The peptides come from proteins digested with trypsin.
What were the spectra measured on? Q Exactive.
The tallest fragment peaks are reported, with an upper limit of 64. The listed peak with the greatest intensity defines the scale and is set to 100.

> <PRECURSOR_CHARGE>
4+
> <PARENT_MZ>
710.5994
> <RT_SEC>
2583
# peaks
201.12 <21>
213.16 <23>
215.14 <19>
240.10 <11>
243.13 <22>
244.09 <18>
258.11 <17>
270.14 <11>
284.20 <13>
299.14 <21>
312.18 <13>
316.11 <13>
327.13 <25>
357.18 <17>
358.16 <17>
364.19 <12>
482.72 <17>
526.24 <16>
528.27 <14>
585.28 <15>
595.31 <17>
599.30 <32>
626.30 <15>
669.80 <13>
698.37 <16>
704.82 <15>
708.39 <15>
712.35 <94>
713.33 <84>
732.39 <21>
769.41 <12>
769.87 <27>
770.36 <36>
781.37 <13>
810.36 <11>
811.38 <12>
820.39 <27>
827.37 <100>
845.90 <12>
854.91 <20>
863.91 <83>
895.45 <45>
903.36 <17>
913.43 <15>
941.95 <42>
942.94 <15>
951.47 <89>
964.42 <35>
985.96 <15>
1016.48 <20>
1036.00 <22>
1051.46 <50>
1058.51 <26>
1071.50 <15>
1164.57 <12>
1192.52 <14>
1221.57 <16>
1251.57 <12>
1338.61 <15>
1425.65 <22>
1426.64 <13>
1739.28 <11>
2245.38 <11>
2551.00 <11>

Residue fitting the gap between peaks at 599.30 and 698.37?
Measured gap 99.07 versus residue mass 99.07: a match to valine (V).

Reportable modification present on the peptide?
Nope.

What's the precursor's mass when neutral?
Multiplying (m/z − 1.00728) by 4 gives a neutral mass of 2838.368 Da.

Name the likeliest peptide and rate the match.
AVIEDAVATSGVSTLSSTVSHDSQNAHR
Conf.: very strong

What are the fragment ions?
y2+ 312.18; y6+ 712.35; y7+ 827.37; y8+ 964.42; y8++ 482.72; y9+ 1051.46; y9++ 526.24; y11+ 1251.57; y11++ 626.30; y12+ 1338.61; y12++ 669.80; y13+ 1425.65; y13++ 713.33; y14++ 769.87; y15++ 820.39; y16++ 863.91; y17++ 913.43; y18++ 941.95; y20++ 1036.00; y21++ 1071.50; b3+ 284.20; b5+ 528.27; b6+ 599.30; b7+ 698.37; b8+ 769.41; y7-NH3+ 810.36; y13-NH3++ 704.82; y15-H2O++ 811.38; y16-H2O++ 854.91; internal-LS 201.12; internal-VI 213.16; internal-TL 215.14; internal-IE 243.13; internal-EDA 316.11; internal-DAVA 357.18; internal-IED 358.16; y14++ isotope 770.36